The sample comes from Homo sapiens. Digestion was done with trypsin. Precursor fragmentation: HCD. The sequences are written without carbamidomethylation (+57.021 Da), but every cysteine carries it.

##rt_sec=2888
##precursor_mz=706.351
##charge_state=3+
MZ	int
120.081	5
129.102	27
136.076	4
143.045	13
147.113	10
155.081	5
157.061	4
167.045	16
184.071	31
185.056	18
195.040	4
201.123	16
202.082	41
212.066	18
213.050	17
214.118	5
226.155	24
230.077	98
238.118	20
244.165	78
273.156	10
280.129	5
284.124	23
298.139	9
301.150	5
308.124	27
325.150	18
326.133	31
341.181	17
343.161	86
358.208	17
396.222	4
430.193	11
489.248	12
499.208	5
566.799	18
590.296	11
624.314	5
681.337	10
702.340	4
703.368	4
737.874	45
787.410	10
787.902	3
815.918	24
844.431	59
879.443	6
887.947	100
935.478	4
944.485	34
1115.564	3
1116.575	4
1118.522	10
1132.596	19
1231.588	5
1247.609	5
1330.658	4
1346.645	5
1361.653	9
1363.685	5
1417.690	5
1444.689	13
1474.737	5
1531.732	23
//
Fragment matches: [(147.113, "y1"), (244.165, "y2"), (358.208, "y3"), (489.248, "y4"), (590.296, "y5"), (1132.596, "y9"), (566.799, "y9 2+"), (1247.609, "y10"), (624.314, "y10 2+"), (1361.653, "y11"), (681.337, "y11 2+"), (1474.737, "y12"), (737.874, "y12 2+"), (787.410, "y13 2+"), (815.918, "y14 2+"), (844.431, "y15 2+"), (887.947, "y16 2+"), (944.485, "y17 2+"), (230.077, "b2"), (343.161, "b3"), (430.193, "b4"), (129.102, "y1-H2O"), (226.155, "y2-H2O"), (341.181, "y3-NH3"), (1115.564, "y9-NH3"), (879.443, "y16-NH3 2+"), (935.478, "y17-H2O 2+"), (212.066, "b2-H2O"), (213.050, "b2-NH3"), (325.150, "b3-H2O"), (326.133, "b3-NH3"), (202.082, "a2"), (201.123, "internal LS"), (214.118, "internal GGV"), (301.150, "internal SGGV"), (1116.575, "y9-NH3 M+1")]
Leading candidate: NDLSGGVLNDWSRITMNPK
Match confidence: 99%
Also possible: none in contention
PTMs: none
Elemental formula: C90H145N27O30S
Calculated mass: 2116.0371 Da
Protein match: Ectodysplasin-A (EDA, Q92838)
Measured neutral mass: 2116.031 Da
Stretches of unproven order: N1-D2, W11-I14